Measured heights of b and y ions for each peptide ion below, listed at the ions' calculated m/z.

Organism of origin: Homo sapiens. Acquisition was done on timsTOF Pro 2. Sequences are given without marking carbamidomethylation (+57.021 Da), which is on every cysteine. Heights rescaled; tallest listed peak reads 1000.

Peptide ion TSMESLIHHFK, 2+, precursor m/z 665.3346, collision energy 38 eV
1228.614|489 (y10)
1141.582|880 (y9)
1036.488|630 (b9)
1010.542|413 (y8)
899.429|609 (b8)
881.499|533 (y7)
794.467|739 (y6)
681.383|772 (y5)
568.299|598 (y4)
536.202|576 (b5)
431.240|1000 (y3)

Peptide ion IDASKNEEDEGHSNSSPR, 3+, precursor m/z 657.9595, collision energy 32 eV
1188.501|493 (b11)
1131.480|308 (b10)
929.894|171 (y17(2+))
729.298|294 (y13(2+))
706.800|1000 (b13(2+))
647.311|452 (y6)
560.279|418 (y5)
272.172|486 (y2)

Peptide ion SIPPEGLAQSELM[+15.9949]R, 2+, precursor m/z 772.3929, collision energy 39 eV
1369.667|421 (b13)
1246.610|211 (y11)
1020.514|96 (y9)
963.493|614 (y8)
850.409|438 (y7)
779.372|553 (y6)
564.281|377 (y4)
435.238|307 (y3)
322.154|1000 (y2)

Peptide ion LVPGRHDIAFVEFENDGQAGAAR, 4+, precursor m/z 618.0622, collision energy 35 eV
1334.722|639 (b12)
1205.679|351 (b11)
1106.611|897 (b10)
959.542|474 (b9)
948.966|464 (b17(2+))
888.505|526 (b8)
859.402|546 (y9)
775.421|587 (b7)
745.359|505 (y8)
630.332|536 (y7)
573.310|1000 (y6)
553.809|917 (b10(2+))
445.252|619 (y5)
374.215|691 (y4)